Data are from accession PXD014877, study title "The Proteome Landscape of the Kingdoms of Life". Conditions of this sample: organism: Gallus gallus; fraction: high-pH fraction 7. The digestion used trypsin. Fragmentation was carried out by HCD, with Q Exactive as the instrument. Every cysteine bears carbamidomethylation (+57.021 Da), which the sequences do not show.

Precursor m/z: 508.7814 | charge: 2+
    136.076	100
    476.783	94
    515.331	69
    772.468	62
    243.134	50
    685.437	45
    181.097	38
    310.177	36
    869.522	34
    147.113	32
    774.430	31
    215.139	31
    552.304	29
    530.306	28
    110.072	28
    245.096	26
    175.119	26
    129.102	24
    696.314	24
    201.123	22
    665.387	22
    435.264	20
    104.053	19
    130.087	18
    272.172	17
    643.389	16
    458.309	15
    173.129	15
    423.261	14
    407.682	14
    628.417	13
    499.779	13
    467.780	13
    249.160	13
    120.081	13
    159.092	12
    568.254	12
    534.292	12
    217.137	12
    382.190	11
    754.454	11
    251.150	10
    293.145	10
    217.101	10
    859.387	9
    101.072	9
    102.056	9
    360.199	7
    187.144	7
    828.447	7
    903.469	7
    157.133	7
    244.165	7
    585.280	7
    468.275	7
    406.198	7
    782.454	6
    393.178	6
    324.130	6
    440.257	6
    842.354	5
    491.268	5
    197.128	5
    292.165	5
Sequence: M(ox)PSGLGGLLR
Estimated confidence: 99%
Mods: oxidation on M1
Molecular formula: C43H77N13O13S
Monoisotopic mass: 1015.5485 Da
Precursor mass error: -0.2 ppm
Explained intensity: 38%
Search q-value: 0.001
Protein: Protoporphyrinogen oxidase (PPOX, A0A8V1AGW8)
Residues: 108-117
Species: Gallus gallus
Order taken from the database: G7-L9
Peak identities: 104.053 imm(M) | 175.119 y1 | 181.097 b2-CH4SO | 217.101 a2 | 245.096 b2 | 435.264 y9 2+ | 458.309 y4 | 476.783 p-CH4SO 2+ | 499.779 p-H2O 2+ | 515.331 y5 | 628.417 y6 | 685.437 y7 | 754.454 y8-H2O | 772.468 y8 | 869.522 y9